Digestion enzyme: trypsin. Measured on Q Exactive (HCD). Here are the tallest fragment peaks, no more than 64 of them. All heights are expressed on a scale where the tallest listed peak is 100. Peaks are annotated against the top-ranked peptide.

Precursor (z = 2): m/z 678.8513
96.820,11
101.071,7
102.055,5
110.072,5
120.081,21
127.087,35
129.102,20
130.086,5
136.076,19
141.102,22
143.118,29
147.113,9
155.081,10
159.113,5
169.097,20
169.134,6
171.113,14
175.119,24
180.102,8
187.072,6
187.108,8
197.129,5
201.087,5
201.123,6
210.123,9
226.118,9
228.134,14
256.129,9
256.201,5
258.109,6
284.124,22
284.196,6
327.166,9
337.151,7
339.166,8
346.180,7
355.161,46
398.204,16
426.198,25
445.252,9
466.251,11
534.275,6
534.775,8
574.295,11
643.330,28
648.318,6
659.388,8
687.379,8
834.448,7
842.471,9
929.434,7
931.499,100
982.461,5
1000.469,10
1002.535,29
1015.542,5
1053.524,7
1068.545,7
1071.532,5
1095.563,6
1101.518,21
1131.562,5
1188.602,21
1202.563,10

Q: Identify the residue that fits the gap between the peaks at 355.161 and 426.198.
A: The match is alanine (A): gap 71.037, residue mass 71.037.

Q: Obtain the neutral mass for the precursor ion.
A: 1355.688 Da; that is (m/z − 1.00728) times 2.

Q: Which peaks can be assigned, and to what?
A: y1 +R (175.119) | y3 +GN (346.180) | y4 +V (445.252) | y5 +E (574.295) | y6 +I (687.379) | y7 +F (834.448) | y8 +P (931.499) | y8^2+ (466.251) | y9 +A (1002.535) | y11 +GE (1188.602) | y12^2+ +P (643.330) | b2 +AP (169.097) | b3 +G (226.118) | b4 +E (355.161) | b5 +A (426.198) | b11 (1068.545) | b4-18 (337.151) | a2 (141.102) | a4 (327.166) | a5 (398.204) | internal-PG-28 (127.087) | internal-PG (155.081) | internal-GE (187.072) | internal-EA (201.087) | internal-GEA (258.109) | internal-PGE (284.124) | immonium E (102.055) | immonium F (120.081)

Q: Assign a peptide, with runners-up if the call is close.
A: APGEAPFIEVGNR - secure